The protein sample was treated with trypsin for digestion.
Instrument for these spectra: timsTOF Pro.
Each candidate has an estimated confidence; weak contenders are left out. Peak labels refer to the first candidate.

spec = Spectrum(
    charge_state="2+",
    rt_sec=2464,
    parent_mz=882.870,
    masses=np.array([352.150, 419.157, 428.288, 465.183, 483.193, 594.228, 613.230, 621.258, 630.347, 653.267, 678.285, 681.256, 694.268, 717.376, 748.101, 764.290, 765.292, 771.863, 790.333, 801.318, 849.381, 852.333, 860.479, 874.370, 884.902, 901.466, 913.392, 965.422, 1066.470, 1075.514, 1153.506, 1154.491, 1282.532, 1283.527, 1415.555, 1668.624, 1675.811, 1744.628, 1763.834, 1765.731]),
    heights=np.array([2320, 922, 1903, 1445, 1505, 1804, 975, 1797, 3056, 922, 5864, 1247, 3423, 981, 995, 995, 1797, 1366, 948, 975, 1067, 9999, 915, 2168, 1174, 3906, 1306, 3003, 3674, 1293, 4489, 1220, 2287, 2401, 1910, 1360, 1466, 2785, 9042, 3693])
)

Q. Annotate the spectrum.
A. 621.258 [y5]; 678.285 [y6 +G]; 852.333 [y7 +C[Propionamide]]; 965.422 [y8 +L]; 1066.470 [y9 +T]; 1153.506 [y10 +S]; 1282.532 [y11 +E]; 352.150 [b3 +SYT]; 483.193 [b4 +M]; 913.392 [b8]; 465.183 [b4-H2O]; 594.228 [b5-H2O]; 681.256 [b6-H2O]; 1415.555 [b12-H2O]; 1283.527 [y11 M+1]

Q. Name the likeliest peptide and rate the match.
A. SYTMESTLC[Propionamide]GC[Propionamide]DQGK - 99%

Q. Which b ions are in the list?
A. b3, b4 and b8.

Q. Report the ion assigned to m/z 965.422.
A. The ion y8 gives the peak at m/z 965.422; it corresponds to the last 8 residues (LCGCDQGK), charge 1+.

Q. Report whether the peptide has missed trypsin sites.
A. It has none.